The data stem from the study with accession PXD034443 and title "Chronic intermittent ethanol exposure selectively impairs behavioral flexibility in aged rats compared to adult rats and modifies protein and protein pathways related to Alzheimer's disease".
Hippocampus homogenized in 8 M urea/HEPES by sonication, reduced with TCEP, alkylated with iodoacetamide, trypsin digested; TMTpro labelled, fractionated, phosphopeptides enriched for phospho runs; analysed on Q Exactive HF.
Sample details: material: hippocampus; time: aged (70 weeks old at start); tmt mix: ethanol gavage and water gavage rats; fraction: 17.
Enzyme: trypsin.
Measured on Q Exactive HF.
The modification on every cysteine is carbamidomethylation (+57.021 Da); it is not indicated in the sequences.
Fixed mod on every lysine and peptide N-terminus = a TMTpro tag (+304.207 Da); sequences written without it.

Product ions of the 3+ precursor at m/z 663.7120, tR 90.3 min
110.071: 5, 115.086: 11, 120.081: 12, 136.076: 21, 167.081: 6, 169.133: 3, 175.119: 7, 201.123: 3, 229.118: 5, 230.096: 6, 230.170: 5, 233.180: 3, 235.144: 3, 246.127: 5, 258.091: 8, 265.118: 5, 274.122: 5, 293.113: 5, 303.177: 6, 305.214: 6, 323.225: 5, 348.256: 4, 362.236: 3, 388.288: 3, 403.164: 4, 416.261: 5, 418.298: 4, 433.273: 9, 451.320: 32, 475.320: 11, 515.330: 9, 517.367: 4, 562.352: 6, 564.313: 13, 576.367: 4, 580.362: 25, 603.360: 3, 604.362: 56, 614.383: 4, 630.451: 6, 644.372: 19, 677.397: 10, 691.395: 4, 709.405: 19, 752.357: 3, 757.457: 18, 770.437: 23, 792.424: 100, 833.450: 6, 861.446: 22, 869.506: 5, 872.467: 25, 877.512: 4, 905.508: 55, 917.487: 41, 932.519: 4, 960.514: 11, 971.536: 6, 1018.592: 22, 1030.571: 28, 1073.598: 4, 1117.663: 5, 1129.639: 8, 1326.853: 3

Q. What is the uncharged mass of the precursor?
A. Subtract 1.00728 from the m/z and multiply the result by 3: 1988.114 Da.

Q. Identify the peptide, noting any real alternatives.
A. QMLDILVYEEK, 0.99

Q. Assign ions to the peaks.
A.
m/z 136.076: Y immonium
m/z 201.123: LD-CO internal
m/z 229.118: LD internal
m/z 265.118: YE-CO internal
m/z 293.113: YE internal
m/z 305.214: whole tag
m/z 433.273: b1+
m/z 451.320: y1+
m/z 562.352: y2-H2O+
m/z 564.313: b2+
m/z 580.362: y2+
m/z 677.397: b3+
m/z 691.395: y3-H2O+
m/z 709.405: y3+
m/z 792.424: b4+
m/z 872.467: y4+
m/z 877.512: a5+
m/z 905.508: b5+
m/z 971.536: y5+
m/z 1018.592: b6+
m/z 1117.663: b7+

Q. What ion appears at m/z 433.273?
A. The m/z 433.273 peak is b1+, meaning the first residue (Q), charge 1+.

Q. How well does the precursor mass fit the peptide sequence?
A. Taking 663.7123 as the calculated m/z, the error equals -0.4 ppm.

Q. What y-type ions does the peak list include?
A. y1, y2, y3, y4 and y5.